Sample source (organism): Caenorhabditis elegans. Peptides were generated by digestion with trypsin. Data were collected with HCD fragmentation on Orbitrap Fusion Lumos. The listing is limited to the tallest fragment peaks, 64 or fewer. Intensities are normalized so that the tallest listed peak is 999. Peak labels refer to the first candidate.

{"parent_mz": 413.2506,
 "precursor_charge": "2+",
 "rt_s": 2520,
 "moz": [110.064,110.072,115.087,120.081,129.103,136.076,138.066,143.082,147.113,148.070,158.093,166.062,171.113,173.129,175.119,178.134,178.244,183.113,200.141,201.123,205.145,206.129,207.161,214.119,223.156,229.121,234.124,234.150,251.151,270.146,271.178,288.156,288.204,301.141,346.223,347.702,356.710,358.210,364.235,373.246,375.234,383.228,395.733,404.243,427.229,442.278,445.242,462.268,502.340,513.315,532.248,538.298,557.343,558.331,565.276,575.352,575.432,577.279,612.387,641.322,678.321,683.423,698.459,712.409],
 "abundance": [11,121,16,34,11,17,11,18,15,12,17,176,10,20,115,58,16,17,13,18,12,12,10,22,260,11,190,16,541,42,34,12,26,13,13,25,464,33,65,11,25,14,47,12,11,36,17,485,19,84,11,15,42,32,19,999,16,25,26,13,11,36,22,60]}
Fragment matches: imm(H) 110.072; y_1-NH3 158.093; int(LS-CO) 173.129; y_1 175.119; int(LS-H2O) 183.113; int(LS) 201.123; a_2 223.156; b_2 251.151; int(LSS-H2O) 270.146; y_2-NH3 271.178; int(LSS) 288.156; y_2 288.204; b_3-H2O 346.223; y_6-H2O²⁺ 347.702; y_6²⁺ 356.710; y_3-NH3 358.210; b_3 364.235; y_3 375.234; prec-H2O²⁺ 404.243; y_4-NH3 445.242; y_4 462.268; b_5 538.298; y_5-H2O 557.343; y_5-NH3 558.331; y_5 575.352; y_6 712.409
Putative peptide: LHLSSIR [99%]
Mods: none
Formula: C36H64N12O10
Backbone bonds with an ion: 6 of 6
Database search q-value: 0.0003
From protein: Staphylococcal nuclease domain-containing protein 1 (tsn-1, Q19328)
Species: Caenorhabditis elegans
Neutral mass: 824.487 Da